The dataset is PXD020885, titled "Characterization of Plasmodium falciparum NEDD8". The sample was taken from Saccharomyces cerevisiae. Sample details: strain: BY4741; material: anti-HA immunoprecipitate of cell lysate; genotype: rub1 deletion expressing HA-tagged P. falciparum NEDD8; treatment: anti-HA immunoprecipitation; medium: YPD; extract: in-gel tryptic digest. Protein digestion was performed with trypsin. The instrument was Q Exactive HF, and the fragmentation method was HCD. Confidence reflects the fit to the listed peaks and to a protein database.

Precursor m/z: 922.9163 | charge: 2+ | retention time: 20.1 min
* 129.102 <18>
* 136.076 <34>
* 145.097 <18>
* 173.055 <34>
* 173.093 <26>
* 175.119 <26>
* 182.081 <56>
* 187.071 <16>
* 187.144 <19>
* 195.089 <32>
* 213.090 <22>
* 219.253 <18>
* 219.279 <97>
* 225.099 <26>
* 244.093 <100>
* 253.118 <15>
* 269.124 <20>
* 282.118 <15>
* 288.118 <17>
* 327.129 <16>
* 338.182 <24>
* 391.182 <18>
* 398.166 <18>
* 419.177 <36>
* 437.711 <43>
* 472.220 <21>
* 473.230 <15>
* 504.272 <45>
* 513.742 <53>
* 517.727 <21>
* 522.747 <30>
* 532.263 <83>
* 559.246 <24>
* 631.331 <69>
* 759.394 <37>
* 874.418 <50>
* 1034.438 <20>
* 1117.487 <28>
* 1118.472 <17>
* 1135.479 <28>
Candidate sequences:
1) GHSHIVQDC(+57.02)TLTADGAY: 0.99
Chemical formula: C77H117N23O28S
Calculated monoisotopic mass: 1843.8159 Da
Mass error: +1.2 ppm
Share of listed intensity explained: 68%
Bond coverage: 11 of 16
Source protein: Small ribosomal subunit protein RACK1 (ASC1, P38011)
Protein positions: 63-79
Taxon: Saccharomyces cerevisiae
Observed mass: 1843.818 Da
Termini: one end was not made by the enzyme
Order taken from the database: G1-H2, L11-G15
Fragment assignments: 136.076 imm(Y), 145.097 int. TA-CO, 173.055 int. DG, 173.093 int. TA, 182.081 y1, 187.071 int. AD, 195.089 b2, 225.099 int. HS, 244.093 int. QD, 253.118 y2, 282.118 b3, 288.118 int. TAD, 338.182 int. SHI, 391.182 a4, 419.177 b4, 437.711 b8++, 517.727 b9++, 532.263 b5, 559.246 b10-H2O++, 631.331 b6, 759.394 b7, 874.418 b8, 1034.438 b9, 1117.487 b10-H2O, 1118.472 b10-NH3, 1135.479 b10